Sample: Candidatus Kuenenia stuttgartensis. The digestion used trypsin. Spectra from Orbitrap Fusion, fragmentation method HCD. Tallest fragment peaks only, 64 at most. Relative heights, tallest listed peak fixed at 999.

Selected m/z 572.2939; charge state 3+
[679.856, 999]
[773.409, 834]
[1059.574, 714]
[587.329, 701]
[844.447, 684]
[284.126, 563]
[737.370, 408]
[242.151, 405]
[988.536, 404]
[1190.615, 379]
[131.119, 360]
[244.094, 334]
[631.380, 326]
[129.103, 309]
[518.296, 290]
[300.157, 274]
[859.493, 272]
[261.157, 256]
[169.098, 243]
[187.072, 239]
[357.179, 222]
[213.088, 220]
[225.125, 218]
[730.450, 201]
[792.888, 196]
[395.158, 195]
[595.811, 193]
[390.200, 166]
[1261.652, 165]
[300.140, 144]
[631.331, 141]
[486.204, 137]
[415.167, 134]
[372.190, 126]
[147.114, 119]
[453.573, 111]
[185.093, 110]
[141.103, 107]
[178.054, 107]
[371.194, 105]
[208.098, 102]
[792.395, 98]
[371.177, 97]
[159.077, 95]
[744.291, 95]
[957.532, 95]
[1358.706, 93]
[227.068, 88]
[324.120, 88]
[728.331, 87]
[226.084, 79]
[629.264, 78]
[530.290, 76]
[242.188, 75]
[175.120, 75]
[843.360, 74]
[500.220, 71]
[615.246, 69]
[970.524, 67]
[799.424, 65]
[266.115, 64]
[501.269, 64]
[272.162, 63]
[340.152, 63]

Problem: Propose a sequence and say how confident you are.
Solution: IQDPAMAEEVLKENK
Match confidence: confident, 99%

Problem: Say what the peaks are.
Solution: {"129.103": "y1-H2O", "141.103": "int. PA-CO", "147.114": "y1", "169.098": "int. PA", "185.093": "int. DP-CO", "213.088": "int. DP", "225.125": "b2-NH3", "242.151": "b2", "242.188": "int. LK", "244.094": "int. QD", "261.157": "y2", "284.126": "int. DPA", "300.140": "int. PAM", "340.152": "b3-NH3", "357.179": "b3", "371.177": "int. PAMA", "372.190": "y3-H2O", "390.200": "y3", "415.167": "int. DPAM", "453.573": "y12(3+)", "500.220": "int. PAMAE", "501.269": "y4-NH3", "518.296": "y4", "530.290": "y9(2+)", "595.811": "y10(2+)", "629.264": "int. PAMAEE", "631.331": "y11(2+)", "631.380": "y5", "679.856": "y12(2+)", "730.450": "y6", "737.370": "y13(2+)", "792.395": "y14-H2O(2+)", "792.888": "y14-NH3(2+)", "859.493": "y7", "970.524": "y8-H2O", "988.536": "y8", "1059.574": "y9", "1190.615": "y10", "1261.652": "y11", "1358.706": "y12"}